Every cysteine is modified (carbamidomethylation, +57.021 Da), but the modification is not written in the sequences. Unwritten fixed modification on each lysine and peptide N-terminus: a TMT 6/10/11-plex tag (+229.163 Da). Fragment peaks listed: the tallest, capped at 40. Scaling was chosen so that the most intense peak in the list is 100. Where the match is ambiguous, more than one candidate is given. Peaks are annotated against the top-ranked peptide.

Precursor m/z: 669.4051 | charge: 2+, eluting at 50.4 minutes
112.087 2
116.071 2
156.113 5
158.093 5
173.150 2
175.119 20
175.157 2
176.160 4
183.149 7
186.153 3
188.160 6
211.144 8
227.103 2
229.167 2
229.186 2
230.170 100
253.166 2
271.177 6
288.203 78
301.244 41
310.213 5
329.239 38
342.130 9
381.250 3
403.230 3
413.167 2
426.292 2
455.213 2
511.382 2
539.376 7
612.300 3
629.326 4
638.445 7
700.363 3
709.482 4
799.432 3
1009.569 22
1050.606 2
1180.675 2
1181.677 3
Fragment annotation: 175.119 [y1]; 288.203 [y2]; 403.230 [y3]; 629.326 [y5]; 700.363 [y6]; 799.432 [y7]; 1009.569 [y9]; 329.239 [b1]; 426.292 [b2]; 539.376 [b3]; 638.445 [b4]; 709.482 [b5]; 1050.606 [b8]; 158.093 [y1-NH3]; 271.177 [y2-NH3]; 612.300 [y5-NH3]; 301.244 [a1]; 511.382 [a3]; 183.149 [int. PL-CO]; 211.144 [int. PL]; 227.103 [int. PE]; 310.213 [int. PLV]; 342.130 [int. PED]; 381.250 [int. PLVA]; 413.167 [int. APED]; 455.213 [int. PEDL]; 112.087 [imm R-NH3]; 230.170 [cleaved tag]
Best match: VPLVAPEDLR
Confidence in the match: very strong, 99%
Molecular formula: C58[13C]4H105N14[15N]O17; Calculated monoisotopic mass: 1336.7917 Da; Precursor error: +2.9 ppm; Matched intensity: 92%; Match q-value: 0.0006; Organism: Mus musculus; Stretches of unproven order: P6-E7

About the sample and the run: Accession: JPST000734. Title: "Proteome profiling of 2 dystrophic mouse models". The sample is from Mus musculus. Recorded for this sample: strain: C57BL/6 background; material: tibialis anterior muscle; health: mixed: healthy and Duchenne muscular dystrophy models; time: 16 weeks of age; multiplexed genotypes: wild type, mdx, mdx52 (3 mice each); fraction: IEF fraction 38. Protein cleavage by trypsin. Fragmentation was carried out by HCD, with Q Exactive as the instrument.